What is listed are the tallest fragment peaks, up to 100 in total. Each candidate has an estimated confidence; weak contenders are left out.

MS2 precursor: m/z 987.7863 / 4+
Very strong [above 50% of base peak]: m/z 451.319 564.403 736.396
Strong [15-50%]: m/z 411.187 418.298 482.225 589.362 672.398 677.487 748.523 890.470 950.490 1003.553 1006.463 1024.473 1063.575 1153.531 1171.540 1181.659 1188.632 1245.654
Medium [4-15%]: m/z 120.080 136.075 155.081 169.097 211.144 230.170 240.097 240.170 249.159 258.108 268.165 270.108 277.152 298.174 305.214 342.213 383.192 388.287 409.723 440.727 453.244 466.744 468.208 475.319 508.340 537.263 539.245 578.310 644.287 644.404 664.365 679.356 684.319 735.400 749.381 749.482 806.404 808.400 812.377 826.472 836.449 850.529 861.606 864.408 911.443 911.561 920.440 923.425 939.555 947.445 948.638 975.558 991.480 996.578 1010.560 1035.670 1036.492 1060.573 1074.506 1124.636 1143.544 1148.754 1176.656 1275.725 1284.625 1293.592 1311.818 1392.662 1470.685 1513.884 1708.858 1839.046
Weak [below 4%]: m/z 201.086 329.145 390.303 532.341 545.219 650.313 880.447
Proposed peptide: (tmtpro)-LGGGM(ox)PGLGQGPPTDAPAVDTAEQVYISSLALLK(tmtpro) (99%)
Molecular formula: C163[13C]14H289N39[15N]4O55S | Theoretical neutral mass: 3947.1211 Da | Precursor mass error: -1.3 ppm | Share of listed intensity explained: 59% | Cleavages seen: 19 of 33 | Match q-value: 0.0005 | Protein match: 26S proteasome non-ATPase regulatory subunit 14 (Psmd14, O35593) | Protein positions: 7-40 | Neutral mass: 3947.116 Da
Ion assignments: y_1+ 451.319 | y_2+ 564.403 | y_3+ 677.487 | y_4+ 748.523 | y_5+ 861.606 | y_6+ 948.638 | y_7+ 1035.670 | y_8+ 1148.754 | y_9+ 1311.818 | b_1+ 418.298 | b_2+ 475.319 | b_3+ 532.341 | b_4+ 589.362 | b_5+ 736.396 | b_7+ 890.470 | b_8+ 1003.553 | b_9+ 1060.573 | b_10+ 1188.632 | b_11+ 1245.654 | b_5-CH4SO+ 672.398 | b_7-CH4SO+ 826.472 | b_8-CH4SO+ 939.555 | b_9-CH4SO+ 996.578 | b_10-CH4SO+ 1124.636 | b_11-CH4SO+ 1181.659 | b_16-H2O+ 1708.858 | a_1+ 390.303 | a_8+ 975.558 | internal-PG 155.081 | internal-AP 169.097 | internal-AE 201.086 | internal-EQ-H2O 240.097 | internal-YI-CO 249.159 | internal-EQ 258.108 | internal-PGL 268.165 | internal-YI 277.152 | internal-AEQ 329.145 | internal-PAVD 383.192 | internal-PPTD 411.187 | internal-PGLGQ 453.244 | internal-PPTDA 482.225 | immonium Y 136.075 | whole tag 305.214

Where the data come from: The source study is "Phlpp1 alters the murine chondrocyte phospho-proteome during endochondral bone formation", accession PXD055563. Sample organism: Mus musculus. The study asks whether the phosphatases Phlpp1 and Phlpp2 regulate endochondral ossification and how their loss changes chondrocyte signaling. Chondrocytes from wild type, Phlpp1-/-, Phlpp2-/- and Phlpp1/2 double knockout mice were profiled by TMTpro-multiplexed total and phospho-proteomics, alongside transcriptomics. The proteins underwent trypsin digestion. The spectra were recorded on Orbitrap Fusion Lumos.